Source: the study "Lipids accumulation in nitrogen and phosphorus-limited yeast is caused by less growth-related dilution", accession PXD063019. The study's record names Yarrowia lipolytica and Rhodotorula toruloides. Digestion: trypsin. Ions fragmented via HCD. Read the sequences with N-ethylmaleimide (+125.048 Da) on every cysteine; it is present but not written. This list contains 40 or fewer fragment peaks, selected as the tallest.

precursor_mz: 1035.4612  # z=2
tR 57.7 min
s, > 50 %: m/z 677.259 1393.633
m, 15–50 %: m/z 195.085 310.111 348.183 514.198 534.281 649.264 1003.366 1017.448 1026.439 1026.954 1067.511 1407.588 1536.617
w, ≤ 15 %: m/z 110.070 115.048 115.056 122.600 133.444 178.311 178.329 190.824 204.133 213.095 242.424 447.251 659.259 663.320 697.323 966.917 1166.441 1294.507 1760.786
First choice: HGN(deam)GFYPGGDYGALESVGSGK
Confidence: very high, 99%
Backbone bonds with an ion: 13 of 20 | Neutral mass: 2068.908 Da
Fragment ions: H immonium 110.07, internal GG 115.05, b2 195.09, y2 204.13, b3 310.11, y4 348.18, y5 447.25, b5 514.20, y6 534.28, a6 649.26, y7 663.32, b6 677.26, y15²⁺ 697.32, y20²⁺ 966.92, b10 1003.37, precursor-H2O²⁺ 1026.44, y11 1067.51, b11 1166.44, b13 1294.51, y15 1393.63, b14 1407.59, b15 1536.62, y18 1760.79